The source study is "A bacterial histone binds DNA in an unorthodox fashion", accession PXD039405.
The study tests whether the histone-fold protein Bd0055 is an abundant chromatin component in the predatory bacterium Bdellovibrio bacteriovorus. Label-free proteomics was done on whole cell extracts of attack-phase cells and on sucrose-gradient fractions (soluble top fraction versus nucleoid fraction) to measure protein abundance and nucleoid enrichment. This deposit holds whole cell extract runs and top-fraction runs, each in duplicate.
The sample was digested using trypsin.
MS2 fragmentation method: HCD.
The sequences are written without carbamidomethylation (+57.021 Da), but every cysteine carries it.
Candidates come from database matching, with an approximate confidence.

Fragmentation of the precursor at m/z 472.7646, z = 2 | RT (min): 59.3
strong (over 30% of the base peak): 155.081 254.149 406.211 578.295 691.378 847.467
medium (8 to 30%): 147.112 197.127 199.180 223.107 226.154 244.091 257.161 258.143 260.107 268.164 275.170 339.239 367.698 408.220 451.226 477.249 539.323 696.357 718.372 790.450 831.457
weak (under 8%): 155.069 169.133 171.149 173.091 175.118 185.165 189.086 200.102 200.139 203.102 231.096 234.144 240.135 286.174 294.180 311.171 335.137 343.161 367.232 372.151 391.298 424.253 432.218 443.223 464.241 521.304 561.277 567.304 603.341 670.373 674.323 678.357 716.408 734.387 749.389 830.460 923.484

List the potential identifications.
PGVITAMQK
Confidence: very high
Other possibilities: none close

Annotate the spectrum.
y1	147.112
y2	275.170
y3	406.211
y4	477.249
y5	578.295
y6	691.378
y7	790.450
y8	847.467
b2	155.081
b3	254.149
b4	367.232
b6	539.323
y2-H2O	257.161
y2-NH3	258.143
b6-H2O	521.304
a3	226.154
a4	339.239
int TA	173.091
int MQ	260.107
int ITA-H2O	268.164
int ITA	286.174

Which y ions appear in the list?
y1, y2, y3, y4, y5, y6, y7 and y8.

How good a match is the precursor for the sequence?
Error -1.5 ppm vs. calculated m/z 472.7653.

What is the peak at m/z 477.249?
The peak at m/z 477.249 is the ion y4, which here means the last 4 residues (AMQK), charge 1+.